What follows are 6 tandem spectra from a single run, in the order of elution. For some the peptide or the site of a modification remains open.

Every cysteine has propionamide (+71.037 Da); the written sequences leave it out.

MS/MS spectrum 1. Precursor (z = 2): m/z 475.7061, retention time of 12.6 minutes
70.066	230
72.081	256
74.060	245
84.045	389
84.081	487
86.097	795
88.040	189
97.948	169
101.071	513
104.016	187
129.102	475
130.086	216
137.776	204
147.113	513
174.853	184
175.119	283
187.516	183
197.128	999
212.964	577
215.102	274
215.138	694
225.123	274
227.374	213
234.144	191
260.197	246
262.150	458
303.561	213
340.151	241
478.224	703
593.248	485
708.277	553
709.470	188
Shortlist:
1. ELDDSESR - 95%
Theoretical neutral mass: 949.3989 Da
Precursor error: -1.3 ppm
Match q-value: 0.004
Taxon: Bos taurus
Annotated peaks:
y1 +R 175.119
y2 +S 262.150
y4 +SE 478.224
y5 +D 593.248
y6 +D 708.277
b2-H2O 225.123
b3-H2O 340.151
a2 215.138
immonium E-H2O 84.045
immonium L/I 86.097
immonium D 88.040

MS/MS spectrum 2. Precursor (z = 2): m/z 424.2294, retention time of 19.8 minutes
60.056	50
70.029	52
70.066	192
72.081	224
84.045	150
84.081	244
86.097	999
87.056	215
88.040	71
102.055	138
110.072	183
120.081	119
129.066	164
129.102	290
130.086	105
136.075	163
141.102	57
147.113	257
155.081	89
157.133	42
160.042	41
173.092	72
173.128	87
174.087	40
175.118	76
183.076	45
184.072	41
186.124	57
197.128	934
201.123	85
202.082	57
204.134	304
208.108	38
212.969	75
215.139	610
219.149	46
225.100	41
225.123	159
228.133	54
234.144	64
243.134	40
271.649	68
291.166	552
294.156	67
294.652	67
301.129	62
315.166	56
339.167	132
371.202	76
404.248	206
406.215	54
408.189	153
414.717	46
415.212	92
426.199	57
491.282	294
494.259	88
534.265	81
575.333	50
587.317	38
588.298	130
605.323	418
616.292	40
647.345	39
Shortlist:
1. EINSLSGK - 95%
Theoretical neutral mass: 846.4447 Da
Precursor error: -0.5 ppm
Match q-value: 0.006
Taxon: Bos taurus
Annotated peaks:
y1 +K 147.113
y2 +G 204.134
y3 +S 291.166
y4 +L 404.248
y5 +S 491.282
y6 +N 605.323
b2 +EI 243.134
y1-H2O 129.102
y1-NH3 130.086
y2-H2O 186.124
y6-H2O 587.317
y6-NH3 588.298
y6-NH3++ 294.652
b2-H2O 225.123
b3-H2O 339.167
b4-H2O 426.199
a1 102.055
a2 215.139
SL-CO internal 173.128
NS-CO internal 174.087
NS-H2O internal 184.072
SL internal 201.123
NS internal 202.082
IN internal 228.133
INS internal 315.166
immonium E-H2O 84.045
immonium K-NH3 84.081
immonium L/I 86.097
immonium N 87.056

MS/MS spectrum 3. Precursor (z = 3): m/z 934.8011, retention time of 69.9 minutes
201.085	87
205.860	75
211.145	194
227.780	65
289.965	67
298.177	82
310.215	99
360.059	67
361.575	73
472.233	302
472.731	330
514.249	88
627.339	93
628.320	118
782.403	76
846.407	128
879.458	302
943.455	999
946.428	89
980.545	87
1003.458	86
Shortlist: not identified

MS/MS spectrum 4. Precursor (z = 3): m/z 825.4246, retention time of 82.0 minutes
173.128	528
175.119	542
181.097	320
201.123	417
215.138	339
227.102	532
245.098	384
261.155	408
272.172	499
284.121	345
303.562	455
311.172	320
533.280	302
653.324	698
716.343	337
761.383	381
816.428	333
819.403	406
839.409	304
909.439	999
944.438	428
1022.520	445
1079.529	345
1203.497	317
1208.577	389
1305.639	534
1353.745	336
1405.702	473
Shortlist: no peptide assigned

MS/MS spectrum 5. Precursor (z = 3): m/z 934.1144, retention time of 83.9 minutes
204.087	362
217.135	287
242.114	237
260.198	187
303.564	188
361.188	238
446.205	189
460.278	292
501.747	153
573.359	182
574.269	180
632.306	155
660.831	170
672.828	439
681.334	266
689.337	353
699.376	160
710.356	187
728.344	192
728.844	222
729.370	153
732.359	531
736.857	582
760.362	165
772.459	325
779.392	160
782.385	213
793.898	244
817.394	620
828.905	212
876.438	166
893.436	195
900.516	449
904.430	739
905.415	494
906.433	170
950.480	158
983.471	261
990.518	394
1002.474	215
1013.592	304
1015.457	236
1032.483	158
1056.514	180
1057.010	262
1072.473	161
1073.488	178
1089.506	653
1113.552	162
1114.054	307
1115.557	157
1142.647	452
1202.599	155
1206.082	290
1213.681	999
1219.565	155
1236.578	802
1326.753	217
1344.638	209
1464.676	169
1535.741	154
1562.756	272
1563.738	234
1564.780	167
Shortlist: not identified

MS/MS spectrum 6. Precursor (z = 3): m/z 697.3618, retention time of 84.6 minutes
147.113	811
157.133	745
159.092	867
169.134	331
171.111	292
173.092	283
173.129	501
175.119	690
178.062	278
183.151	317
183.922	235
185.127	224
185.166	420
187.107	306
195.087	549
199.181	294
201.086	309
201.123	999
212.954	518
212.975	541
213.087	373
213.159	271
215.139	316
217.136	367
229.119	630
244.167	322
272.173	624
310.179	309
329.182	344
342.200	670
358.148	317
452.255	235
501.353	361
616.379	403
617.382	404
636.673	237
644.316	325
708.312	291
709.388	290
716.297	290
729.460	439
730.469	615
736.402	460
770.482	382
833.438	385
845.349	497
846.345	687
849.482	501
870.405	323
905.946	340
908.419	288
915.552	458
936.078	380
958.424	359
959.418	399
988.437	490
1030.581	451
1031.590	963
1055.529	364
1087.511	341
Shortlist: no confident match

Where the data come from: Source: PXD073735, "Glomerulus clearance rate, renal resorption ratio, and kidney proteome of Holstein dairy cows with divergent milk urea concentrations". The sample comes from Bos taurus. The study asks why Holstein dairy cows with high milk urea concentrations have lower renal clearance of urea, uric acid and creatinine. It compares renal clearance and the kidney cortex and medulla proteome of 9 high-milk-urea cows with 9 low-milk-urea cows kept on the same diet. The sample: strain: German Holstein; material: kidney cortex and medulla; medium: total mixed ration, 15% crude protein. Protease used: trypsin. Spectra were acquired on Q Exactive HF.